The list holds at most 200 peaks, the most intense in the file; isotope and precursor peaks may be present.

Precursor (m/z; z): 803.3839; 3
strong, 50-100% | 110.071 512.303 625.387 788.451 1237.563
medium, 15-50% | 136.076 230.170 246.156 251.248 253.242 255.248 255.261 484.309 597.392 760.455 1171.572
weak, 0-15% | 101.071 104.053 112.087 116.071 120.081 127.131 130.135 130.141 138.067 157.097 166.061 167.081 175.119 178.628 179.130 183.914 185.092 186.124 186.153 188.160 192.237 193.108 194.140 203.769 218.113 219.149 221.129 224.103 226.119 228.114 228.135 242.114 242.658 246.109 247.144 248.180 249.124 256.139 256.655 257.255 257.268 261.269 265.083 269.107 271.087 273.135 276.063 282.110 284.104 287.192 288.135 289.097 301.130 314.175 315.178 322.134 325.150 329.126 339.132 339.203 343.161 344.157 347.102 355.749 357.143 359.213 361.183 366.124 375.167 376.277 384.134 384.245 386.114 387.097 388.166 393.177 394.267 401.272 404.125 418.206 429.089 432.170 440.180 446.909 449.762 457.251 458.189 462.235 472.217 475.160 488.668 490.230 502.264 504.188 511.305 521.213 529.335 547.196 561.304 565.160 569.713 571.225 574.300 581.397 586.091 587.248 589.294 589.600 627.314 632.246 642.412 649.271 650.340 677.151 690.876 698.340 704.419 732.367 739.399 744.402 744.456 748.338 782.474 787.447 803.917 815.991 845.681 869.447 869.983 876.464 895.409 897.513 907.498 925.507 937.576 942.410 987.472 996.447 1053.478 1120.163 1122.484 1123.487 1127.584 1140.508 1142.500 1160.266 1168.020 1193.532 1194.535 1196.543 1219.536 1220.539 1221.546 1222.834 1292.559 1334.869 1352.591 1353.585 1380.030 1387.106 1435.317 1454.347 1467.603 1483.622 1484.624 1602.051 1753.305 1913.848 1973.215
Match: (tmt)-GPQLYHMDPSGTFVQC(cam)DAR - very strong, 99%
PTMs: a TMT 6/10/11-plex tag on the N-terminus and carbamidomethylation on C16 | Chemical formula: C101[13C]4H159N28[15N]O32S2 | Mass error: +1.9 ppm | Bonds covered: 17 of 18 | Organism: Cyprinodon variegatus | Residues the ladder does not order: G11-T12
Matched peaks: imm Q = 101.071, imm M = 104.053, imm H = 110.071, imm R-NH3 = 112.087, imm F = 120.081, reporter ion = 127.131, reporter ion = 130.135, reporter ion = 130.141, imm Y = 136.076, internal PS-CO = 157.097, internal PS-H2O = 167.081, y1 = 175.119, internal PS = 185.092, internal FV-CO = 219.149, internal TF-CO = 221.129, internal PSG-H2O = 224.103, internal PQ = 226.119, internal VQ = 228.135, tag ion = 230.170, internal PSG = 242.114, internal SGT = 246.109, y2 = 246.156, internal FV = 247.144, internal TF = 249.124, internal HM = 269.107, internal YH-CO = 273.135, internal C(cam)D = 276.063, b1 = 287.192, internal QC(cam) = 289.097, internal YH = 301.130, internal PQL = 339.203, internal PSGT = 343.161, y3-NH3 = 344.157, internal C(cam)DA = 347.102, internal DPSG = 357.143, y3 = 361.183, internal HMD = 384.134, b2 = 384.245, internal VQC(cam) = 388.166, internal SGTF = 393.177, internal QC(cam)D = 404.125, internal YHM = 432.170, internal QC(cam)DA = 475.160, a3 = 484.309, internal PSGTF = 490.230, internal PQLY = 502.264, y4-NH3 = 504.188, b3 = 512.303, y4 = 521.213, internal YHMD = 547.196, internal PSGTFV = 589.294, a4 = 597.392, b4 = 625.387, y5-NH3 = 632.246, y5 = 649.271, y6 = 748.338, a5 = 760.455, b5 = 788.451, y7 = 895.409, a6 = 897.513, b6-H2O = 907.498, b6 = 925.507, y9 = 1053.478, y10 = 1140.508, b8 = 1171.572, y11 = 1237.563, y12 = 1352.591, y12 isotope = 1353.585, y13 = 1483.622, y13 isotope = 1484.624

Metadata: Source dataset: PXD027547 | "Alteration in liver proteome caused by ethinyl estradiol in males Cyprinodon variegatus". The sample analysed here came from Cyprinodon variegatus. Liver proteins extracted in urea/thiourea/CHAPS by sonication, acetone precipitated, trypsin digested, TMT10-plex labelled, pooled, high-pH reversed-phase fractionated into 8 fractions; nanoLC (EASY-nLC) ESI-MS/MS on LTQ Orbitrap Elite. Conditions of this sample: run type: fraction series; material: liver; sex: male; TMT mix: 5 ethinyl estradiol 100 ng/L pools and 5 solvent control (DMSO) pools; time: 7 days exposure. Digested with trypsin. For these measurements the instrument was LTQ Orbitrap Elite.